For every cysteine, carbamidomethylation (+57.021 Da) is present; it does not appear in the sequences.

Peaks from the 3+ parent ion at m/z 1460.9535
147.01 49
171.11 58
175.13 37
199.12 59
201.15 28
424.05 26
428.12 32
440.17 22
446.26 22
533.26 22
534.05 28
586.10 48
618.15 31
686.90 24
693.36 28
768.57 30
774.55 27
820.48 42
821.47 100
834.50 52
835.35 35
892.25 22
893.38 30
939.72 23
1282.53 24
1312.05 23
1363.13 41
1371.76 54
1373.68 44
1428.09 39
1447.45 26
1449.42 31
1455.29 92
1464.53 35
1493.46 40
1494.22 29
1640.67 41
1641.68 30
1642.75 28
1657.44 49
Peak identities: a2 = 171.11 | y1 = 175.13 | b2 = 199.12 | b4-H2O or y7 2+ = 428.12 | b4 = 446.26 | b5 = 533.26 | y6 = 768.57 | b8 = 834.50 | b8 isotope = 835.35 | y24 2+ = 1282.53 | b24-H2O 2+ = 1312.05 | y12 = 1371.76 | y27 2+ = 1493.46 | y15 = 1640.67 | y15 isotope = 1641.68
Putative IDs:
1) TPSCSADDYADLVFDCADSQHSTPVPTAPTSACSPSFFDR picked at isotope +1, 85%
Modified residues: only the fixed ones
Formula: C185H271N49O69S3
Calculated monoisotopic mass: 4378.8365 Da
Bonds covered: 10 of 39
Precursor neutral mass: 4379.839 Da (M+1 peak)

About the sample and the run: Digestion was done with trypsin. Fragmentation by HCD. Fragment masses are of low resolution, good to about 0.5 m/z.